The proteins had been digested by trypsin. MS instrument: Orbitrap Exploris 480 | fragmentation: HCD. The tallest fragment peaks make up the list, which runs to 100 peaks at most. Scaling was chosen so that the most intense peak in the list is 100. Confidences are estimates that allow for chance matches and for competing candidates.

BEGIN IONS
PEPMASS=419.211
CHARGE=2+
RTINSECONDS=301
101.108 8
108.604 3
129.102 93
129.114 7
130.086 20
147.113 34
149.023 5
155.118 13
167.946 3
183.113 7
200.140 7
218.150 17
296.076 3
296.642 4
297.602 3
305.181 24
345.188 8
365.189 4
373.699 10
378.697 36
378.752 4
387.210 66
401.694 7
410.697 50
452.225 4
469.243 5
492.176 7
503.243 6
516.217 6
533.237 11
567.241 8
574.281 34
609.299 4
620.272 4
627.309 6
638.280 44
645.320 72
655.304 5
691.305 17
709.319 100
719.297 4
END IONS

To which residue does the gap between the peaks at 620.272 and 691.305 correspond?
The interval measures 71.033 and matches alanine (A), residue mass 71.037.

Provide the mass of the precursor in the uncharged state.
Subtract 1.00728 from the m/z and multiply the result by 2: 836.407 Da.

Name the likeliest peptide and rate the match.
KAAM(ox)DSAK (confident)

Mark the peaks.
147.113 y(1), 218.150 y(2), 305.181 y(3), 567.241 y(5), 638.280 y(6), 709.319 y(7), 200.140 b(2), 533.237 b(5), 620.272 b(6), 691.305 b(7), 129.102 y(1)-H2O, 130.086 y(1)-NH3, 503.243 y(5)-CH4SO, 574.281 y(6)-CH4SO, 645.320 y(7)-CH4SO, 183.113 b(2)-NH3, 469.243 b(5)-CH4SO, 516.217 b(5)-NH3, 627.309 b(7)-CH4SO, 101.108 a(1), 387.210 prec-CH4SO^2+, 410.697 prec-NH3^2+

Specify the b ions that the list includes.
b2, b5, b6 and b7.

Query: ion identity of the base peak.
The ion observed at m/z 709.319 is y(7). It represents the last 7 residues (AAMDSAK), charge 1+.

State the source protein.
Ribosome-recycling factor (frr, B2UKL9), residues 136 to 143.